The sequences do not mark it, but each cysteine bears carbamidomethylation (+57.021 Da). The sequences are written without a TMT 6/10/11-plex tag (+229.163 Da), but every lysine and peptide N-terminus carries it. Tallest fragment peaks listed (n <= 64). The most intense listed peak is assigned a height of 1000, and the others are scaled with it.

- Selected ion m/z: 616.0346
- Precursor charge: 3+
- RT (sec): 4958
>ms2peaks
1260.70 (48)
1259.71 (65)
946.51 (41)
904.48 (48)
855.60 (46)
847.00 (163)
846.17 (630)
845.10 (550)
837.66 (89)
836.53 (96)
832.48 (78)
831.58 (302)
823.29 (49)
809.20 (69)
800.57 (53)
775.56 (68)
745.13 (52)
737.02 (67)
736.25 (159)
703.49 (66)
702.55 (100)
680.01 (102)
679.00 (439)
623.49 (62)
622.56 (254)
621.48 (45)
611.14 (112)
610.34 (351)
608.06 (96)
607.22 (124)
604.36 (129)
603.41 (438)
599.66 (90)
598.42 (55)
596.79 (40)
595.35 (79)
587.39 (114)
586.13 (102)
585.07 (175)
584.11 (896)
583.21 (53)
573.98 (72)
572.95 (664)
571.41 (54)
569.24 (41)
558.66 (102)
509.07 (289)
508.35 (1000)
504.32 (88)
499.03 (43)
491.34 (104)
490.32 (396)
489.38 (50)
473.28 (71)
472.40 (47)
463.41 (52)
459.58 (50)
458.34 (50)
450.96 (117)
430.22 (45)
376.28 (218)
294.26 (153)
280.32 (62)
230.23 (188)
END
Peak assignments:
m/z 376.28: y1+
m/z 490.32: y2+
m/z 603.41: y3+
m/z 702.55: y4+
m/z 831.58: y5+
m/z 946.51: y6+
m/z 1259.71: y9+
m/z 587.39: b1+
m/z 294.26: b1++
m/z 450.96: b4++
m/z 508.35: b5++
m/z 572.95: b6++
m/z 622.56: b7++
m/z 679.00: b8++
m/z 736.25: b9++
m/z 472.40: y2-H2O+
m/z 473.28: y2-NH3+
m/z 621.48: y9-H2O++
m/z 610.34: precursor-H2O+++
m/z 491.34: y2+ M+1
m/z 604.36: y3+ M+1
m/z 832.48: y5+ M+1
m/z 1260.70: y9+ M+1
Interpretation: KPSEDEVLNK
P(correct): 99%
Formula: C73[13C]12H143N16[15N]3O25; Calculated monoisotopic mass: 1845.0816 Da; Precursor error: +0.2 ppm; Backbone bonds with an ion: 7 of 9; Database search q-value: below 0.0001; Protein: EH domain-binding protein 1 (EHBP1, Q8NDI1); Taxon: Homo sapiens; Residues the ladder does not order: P2-E4

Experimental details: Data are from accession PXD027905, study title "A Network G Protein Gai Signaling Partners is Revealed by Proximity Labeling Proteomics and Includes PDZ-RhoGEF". Source organism: Homo sapiens. The protein sample was treated with trypsin for digestion. Run on Orbitrap Fusion, fragmented with CID. Fragments were measured at unit resolution, so match them within 0.5 m/z.